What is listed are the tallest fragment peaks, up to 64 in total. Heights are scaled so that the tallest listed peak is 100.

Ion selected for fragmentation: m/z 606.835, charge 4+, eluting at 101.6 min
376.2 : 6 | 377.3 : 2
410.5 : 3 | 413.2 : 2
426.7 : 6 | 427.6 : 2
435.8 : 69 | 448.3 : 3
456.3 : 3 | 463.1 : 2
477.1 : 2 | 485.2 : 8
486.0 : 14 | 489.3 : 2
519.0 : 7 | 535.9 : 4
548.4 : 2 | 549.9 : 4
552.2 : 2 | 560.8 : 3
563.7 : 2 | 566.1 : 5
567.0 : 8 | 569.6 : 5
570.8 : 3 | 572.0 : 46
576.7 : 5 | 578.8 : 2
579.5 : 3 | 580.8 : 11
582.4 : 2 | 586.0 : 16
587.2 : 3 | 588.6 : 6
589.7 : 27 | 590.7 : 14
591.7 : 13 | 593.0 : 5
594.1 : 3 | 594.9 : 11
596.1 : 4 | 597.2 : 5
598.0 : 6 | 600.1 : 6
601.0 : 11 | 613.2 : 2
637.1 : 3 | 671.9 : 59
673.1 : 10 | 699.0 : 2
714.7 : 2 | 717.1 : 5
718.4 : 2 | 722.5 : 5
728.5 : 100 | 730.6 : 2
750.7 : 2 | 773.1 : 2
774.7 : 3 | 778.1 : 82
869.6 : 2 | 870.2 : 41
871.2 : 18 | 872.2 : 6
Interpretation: (+229.16)-NRPSLFGMPLIVPC(+57.02)TVHTR (very strong)
Modified residues: a TMT 6/10/11-plex tag on the N-terminus and carbamidomethylation on C14; Calculated mass: 2423.3133 Da; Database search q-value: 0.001; Protein match: Ubiquitin carboxyl-terminal hydrolase 32 (Usp32, F8VPZ3); Location: 1096-1114; Taxon: Mus musculus; Residues the ladder does not order: N1-M8, P9-L10, P13-V16, H17-R19
What each peak is: y3 = 413.2, y7 = 870.2, y7++ = 435.8, b8++ = 567.0, b10++ = 671.9, b11++ = 728.5, b12++ = 778.1

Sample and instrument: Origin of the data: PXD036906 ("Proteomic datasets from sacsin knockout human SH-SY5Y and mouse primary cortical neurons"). This one is from Mus musculus. The peptides come from proteins digested with trypsin. Fragmentation by CID. Low-resolution MS/MS; allow 0.5 m/z on fragment masses.